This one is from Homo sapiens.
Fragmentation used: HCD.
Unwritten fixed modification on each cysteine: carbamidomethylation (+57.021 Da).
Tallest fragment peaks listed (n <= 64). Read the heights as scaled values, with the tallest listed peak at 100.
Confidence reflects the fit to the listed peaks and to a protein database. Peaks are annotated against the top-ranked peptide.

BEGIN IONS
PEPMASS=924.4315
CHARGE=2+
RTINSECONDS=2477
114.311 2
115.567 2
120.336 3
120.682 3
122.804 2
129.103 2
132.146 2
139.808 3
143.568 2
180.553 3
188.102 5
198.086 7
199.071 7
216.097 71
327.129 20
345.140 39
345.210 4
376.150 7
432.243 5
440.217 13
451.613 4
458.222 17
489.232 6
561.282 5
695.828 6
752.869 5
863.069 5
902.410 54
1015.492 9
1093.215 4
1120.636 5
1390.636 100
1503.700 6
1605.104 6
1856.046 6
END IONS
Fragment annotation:
| m/z | ion |
|---|---|
| 345.210 | y3 |
| 432.243 | y4 |
| 561.282 | y5 |
| 902.410 | y8 |
| 1015.492 | y9 |
| 1390.636 | y12 |
| 695.828 | y12^2 |
| 1503.700 | y13 |
| 216.097 | b2 |
| 345.140 | b3 |
| 458.222 | b4 |
| 129.103 | y1-18 |
| 198.086 | b2-18 |
| 199.071 | b2-17 |
| 327.129 | b3-18 |
| 440.217 | b4-18 |
| 188.102 | a2 |
| 376.150 | internal PDY |
| 489.232 | internal LPDY |
Best candidate: NTELPDYLPEDESPTK
Confidence in the match: very strong, 99%
Formula: C80H122N18O32
Theoretical neutral mass: 1846.8473 Da
Share of listed intensity explained: 87%
Bond coverage: 8 of 15
Protein: Armadillo repeat-containing protein 1 (ARMC1, Q9NVT9)
Protein positions: 234-249
Precursor neutral mass: 1846.848 Da